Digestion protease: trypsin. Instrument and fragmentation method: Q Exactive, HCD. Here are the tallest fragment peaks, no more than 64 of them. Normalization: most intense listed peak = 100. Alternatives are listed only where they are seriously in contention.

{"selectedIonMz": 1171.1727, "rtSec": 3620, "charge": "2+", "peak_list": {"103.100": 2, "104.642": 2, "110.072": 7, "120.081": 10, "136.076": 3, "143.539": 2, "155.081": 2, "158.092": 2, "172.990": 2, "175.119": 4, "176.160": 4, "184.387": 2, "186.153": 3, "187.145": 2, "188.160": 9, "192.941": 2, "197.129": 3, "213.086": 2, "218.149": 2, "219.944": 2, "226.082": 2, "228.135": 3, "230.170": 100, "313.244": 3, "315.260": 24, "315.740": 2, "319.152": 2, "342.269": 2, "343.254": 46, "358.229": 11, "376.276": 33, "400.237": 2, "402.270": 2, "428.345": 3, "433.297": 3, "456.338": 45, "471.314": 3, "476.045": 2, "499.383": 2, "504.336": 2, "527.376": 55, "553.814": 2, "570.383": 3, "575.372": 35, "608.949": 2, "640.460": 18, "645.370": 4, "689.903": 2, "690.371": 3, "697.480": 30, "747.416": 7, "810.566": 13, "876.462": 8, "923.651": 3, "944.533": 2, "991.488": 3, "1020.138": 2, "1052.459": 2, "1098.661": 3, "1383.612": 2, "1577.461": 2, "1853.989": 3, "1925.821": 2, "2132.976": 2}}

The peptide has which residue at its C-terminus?
Lysine, K.

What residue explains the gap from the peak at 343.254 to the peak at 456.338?
The distance between the peaks is 113.084, which fits the residue mass of leucine or isoleucine (L/I), 113.084.

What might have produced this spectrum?
[TMT6plex]-ILAIGLINEALDEGDAQK[TMT6plex] (prob. 0.99)

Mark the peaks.
228.135 → int. IN
230.170 → tag ion
315.260 → a1
343.254 → b1
376.276 → y1
428.345 → a2
456.338 → b2
499.383 → a3
504.336 → y2
527.376 → b3
575.372 → y3
640.460 → b4
697.480 → b5
747.416 → y5
810.566 → b6
876.462 → y6
923.651 → b7
991.488 → y7